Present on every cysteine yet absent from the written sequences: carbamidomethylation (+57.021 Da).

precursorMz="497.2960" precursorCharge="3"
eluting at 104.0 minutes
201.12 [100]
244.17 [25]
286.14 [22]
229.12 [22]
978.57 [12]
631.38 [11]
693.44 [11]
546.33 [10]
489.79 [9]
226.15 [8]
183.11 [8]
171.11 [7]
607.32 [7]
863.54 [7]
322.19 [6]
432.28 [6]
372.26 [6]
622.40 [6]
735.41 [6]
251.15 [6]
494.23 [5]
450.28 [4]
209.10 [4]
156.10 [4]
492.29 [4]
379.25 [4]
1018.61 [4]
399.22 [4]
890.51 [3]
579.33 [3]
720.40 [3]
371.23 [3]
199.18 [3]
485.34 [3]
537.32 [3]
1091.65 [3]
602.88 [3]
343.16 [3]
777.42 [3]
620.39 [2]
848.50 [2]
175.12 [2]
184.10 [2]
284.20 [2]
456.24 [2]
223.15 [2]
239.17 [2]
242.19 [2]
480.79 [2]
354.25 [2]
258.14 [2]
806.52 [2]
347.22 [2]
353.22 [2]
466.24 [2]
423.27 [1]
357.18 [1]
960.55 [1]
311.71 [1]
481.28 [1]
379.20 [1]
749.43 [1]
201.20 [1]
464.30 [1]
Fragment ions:
171.11 → internal LG
201.12 → a2+
209.10 → internal AH
223.15 → internal HL-CO
226.15 → y2-H2O+
229.12 → b2+
242.19 → internal LK
244.17 → y2+
251.15 → internal HL
258.14 → a3+
284.20 → internal LGL
286.14 → b3+
311.71 → y5++
322.19 → internal IAH
347.22 → y6++
354.25 → y3-H2O+
357.18 → internal DGIA
371.23 → a4+
372.26 → y3+
379.20 → internal GIAH
379.25 → internal HLK
399.22 → b4+
432.28 → y8++
450.28 → internal AHLK
480.79 → y9-H2O++
481.28 → y9-NH3++
485.34 → y4+
489.79 → y9++
537.32 → y10-H2O++
546.33 → y10++
602.88 → y11++
622.40 → y5+
631.38 → y12++
693.44 → y6+
806.52 → y7+
863.54 → y8+
960.55 → y9-H2O+
978.57 → y9+
1091.65 → y10+
ID: DLGLIDGIAHLKPK
Certainty: 0.99
Modifications: none; Elemental formula: C68H116N18O19; Monoisotopic mass: 1488.8664 Da; Matched intensity: 81%; Backbone bonds with an ion: 11 of 13; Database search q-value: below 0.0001; Protein match: Peptidase, family S49 (SPO3640, Q5LMC4); Position in protein: 221-234; Species: Ruegeria pomeroyi; Residues whose order the peaks leave open: D1-L2, P13-K14

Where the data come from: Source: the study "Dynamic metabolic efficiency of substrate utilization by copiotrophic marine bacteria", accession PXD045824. Organisms in this study: Alteromonas macleodii and Ruegeria pomeroyi DSS-3. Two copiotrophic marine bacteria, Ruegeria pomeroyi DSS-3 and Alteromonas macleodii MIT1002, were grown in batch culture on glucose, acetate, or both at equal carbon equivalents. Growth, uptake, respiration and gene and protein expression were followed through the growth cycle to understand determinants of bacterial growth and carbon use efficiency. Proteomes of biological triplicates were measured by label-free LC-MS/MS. Conditions of this sample: strain: DSS-3; material: cells; medium: acetate. Proteolytic enzyme: trypsin. The data come from Orbitrap Fusion.